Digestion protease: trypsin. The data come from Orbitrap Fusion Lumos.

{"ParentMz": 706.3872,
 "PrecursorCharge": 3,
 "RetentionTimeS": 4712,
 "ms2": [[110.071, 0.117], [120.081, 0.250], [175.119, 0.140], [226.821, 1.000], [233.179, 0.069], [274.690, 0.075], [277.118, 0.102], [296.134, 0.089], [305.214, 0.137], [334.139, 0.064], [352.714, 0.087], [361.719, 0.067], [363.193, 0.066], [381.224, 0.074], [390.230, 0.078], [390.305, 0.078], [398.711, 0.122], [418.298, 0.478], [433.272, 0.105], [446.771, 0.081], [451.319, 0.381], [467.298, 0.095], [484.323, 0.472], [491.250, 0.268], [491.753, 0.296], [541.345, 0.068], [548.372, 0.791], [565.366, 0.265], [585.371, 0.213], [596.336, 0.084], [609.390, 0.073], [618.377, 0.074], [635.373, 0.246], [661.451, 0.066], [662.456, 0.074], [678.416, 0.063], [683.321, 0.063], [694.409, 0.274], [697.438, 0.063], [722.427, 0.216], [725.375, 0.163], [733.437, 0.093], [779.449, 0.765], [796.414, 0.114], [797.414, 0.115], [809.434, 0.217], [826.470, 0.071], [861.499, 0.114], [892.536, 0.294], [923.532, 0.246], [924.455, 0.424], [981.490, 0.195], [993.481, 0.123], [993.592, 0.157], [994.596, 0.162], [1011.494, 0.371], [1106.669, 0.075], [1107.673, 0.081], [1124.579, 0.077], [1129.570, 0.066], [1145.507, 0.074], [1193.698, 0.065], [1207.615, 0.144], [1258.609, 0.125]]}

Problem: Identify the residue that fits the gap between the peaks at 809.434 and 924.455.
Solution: Gap of 115.021 observed, consistent with residue mass 115.027 for asparagine (N) with deamidation.

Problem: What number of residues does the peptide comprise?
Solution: The peptide has 16 residues.

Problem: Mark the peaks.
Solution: 175.119: y1 +R; 484.323: y4 +PLV; 585.371: y5 +T; 722.427: y6 +H; 361.719: y6++; 779.449: y7 +G; 390.230: y7++; 892.536: y8 +I; 446.771: y8++; 993.592: y9 +T; 1106.669: y10 +L; 1193.698: y11 +S; 418.298: b1 +[TMTpro]-I; 565.366: b2 +F; 694.409: b3 +E; 809.434: b4 +D; 924.455: b5 +N[Deamidated]; 1011.494: b6 +S; 1124.579: b7 +L; 467.298: y4-NH3; 352.714: y6-H2O++; 381.224: y7-H2O++; 993.481: b6-H2O; 1207.615: b8-H2O; 390.305: a1; 277.118: internal FE; 296.134: internal GHT; 110.071: imm(H); 120.081: imm(F); 305.214: cleaved tag; 994.596: y9 13C; 1107.673: y10 13C

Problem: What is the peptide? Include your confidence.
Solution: [TMTpro]-IFEDN[Deamidated]SLTIGHTPLVR 99%